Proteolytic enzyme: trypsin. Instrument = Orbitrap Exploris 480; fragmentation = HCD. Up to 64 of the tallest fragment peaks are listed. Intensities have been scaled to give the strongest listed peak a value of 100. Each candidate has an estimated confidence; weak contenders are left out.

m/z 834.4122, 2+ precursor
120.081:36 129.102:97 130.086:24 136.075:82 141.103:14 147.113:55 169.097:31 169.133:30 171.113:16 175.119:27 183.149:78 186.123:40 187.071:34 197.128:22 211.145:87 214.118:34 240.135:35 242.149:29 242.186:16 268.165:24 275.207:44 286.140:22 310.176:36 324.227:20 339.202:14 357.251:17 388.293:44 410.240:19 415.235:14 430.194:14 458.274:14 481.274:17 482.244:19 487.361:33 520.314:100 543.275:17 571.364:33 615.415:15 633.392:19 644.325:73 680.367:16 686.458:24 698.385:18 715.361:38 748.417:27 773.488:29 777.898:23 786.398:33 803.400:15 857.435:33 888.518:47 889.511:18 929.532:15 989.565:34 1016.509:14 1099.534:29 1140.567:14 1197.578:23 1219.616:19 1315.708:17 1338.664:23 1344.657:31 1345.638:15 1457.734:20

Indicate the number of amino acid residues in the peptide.
Peptide length = 14 residues.

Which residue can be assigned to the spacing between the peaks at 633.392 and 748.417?
Delta = 115.025; match: aspartate (D) (residue mass 115.027).

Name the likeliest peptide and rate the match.
EGVYDENIDIPIYK
Confidence: 99%
Could also be: none found

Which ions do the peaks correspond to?
520.31 y4 | 129.10 y1-H2O | 136.08 immonium Y | 147.11 y1 | 310.18 y2 | 187.07 b2 | 748.42 y6 | 130.09 y1-NH3 | 286.14 b3 | 324.23 int. IPI | 633.39 y5 | 1219.62 y10